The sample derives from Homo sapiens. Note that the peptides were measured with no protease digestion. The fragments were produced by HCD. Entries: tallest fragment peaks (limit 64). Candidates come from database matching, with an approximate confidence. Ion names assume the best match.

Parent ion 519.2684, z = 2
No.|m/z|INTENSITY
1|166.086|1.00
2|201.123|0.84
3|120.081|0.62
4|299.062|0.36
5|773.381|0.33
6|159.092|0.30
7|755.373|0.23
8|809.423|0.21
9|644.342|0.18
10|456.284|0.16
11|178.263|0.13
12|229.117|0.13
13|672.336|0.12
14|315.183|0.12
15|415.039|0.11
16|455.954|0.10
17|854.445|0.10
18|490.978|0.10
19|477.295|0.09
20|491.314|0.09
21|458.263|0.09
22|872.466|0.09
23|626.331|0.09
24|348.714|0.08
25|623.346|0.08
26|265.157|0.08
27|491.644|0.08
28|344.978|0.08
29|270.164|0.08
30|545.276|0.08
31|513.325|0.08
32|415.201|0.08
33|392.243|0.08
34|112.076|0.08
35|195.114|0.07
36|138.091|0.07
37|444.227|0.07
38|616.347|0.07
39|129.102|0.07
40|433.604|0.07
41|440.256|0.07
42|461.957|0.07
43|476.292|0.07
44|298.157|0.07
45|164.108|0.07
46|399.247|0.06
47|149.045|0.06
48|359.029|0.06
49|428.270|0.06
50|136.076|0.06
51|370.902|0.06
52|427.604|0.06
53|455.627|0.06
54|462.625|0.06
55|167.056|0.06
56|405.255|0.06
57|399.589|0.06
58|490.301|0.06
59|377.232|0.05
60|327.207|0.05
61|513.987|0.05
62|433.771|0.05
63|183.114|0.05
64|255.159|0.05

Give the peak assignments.
y1+ +F (166.086), y2+ +V (265.157), y5+ +KET (623.346), y6+ +W (809.423), b2+ +DL (229.117), b3+ +W (415.201), b5+ +KE (672.336), b6+ +T (773.381), b7+ +V (872.466), b6-H2O+ (755.373), b7-H2O+ (854.445), a2+ (201.123), a5+ (644.342), int(WK) (315.183), int(LWK) (428.270), int(WKE) (444.227), int(KETV) (458.263), int(WKET) (545.276), imm. F (120.081), imm. W (159.092)

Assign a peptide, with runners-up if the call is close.
DLWKETVF
Confidence: secure

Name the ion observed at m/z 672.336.
m/z 672.336 represents b5+, namely the first 5 residues (DLWKE), charge 1+.

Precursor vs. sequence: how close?
We calculate m/z 519.2687, so the error is -0.7 ppm.

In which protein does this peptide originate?
Small ribosomal subunit protein uS5 (RPS2, P15880), residues 254 to 261.

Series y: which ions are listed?
y1, y2, y5 and y6.